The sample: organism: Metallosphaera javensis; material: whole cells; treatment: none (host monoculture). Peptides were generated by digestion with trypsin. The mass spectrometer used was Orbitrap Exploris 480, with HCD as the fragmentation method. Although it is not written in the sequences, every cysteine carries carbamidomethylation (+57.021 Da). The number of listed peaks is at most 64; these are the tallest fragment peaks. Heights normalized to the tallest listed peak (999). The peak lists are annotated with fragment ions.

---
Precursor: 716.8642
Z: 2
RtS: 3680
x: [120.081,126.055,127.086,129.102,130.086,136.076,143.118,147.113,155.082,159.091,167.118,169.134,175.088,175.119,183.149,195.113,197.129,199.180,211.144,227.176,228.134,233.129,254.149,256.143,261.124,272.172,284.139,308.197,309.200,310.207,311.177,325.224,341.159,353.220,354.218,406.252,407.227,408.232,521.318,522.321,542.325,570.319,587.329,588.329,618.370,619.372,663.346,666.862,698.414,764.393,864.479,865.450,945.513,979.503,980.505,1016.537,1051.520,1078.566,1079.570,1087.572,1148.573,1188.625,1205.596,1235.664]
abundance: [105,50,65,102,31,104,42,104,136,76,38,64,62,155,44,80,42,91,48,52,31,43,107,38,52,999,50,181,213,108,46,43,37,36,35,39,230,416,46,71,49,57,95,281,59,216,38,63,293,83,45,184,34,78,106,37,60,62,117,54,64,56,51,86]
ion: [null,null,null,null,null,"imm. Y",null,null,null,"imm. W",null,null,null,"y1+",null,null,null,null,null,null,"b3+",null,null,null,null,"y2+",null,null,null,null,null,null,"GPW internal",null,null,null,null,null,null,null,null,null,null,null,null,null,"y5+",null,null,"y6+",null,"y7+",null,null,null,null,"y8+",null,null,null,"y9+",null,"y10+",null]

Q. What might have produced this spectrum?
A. GGIGPWTTYIDPR
Conf.: secure, 99%

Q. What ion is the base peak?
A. Assignment for m/z 272.172: y2+, i.e. the last 2 residues (PR), charge 1+.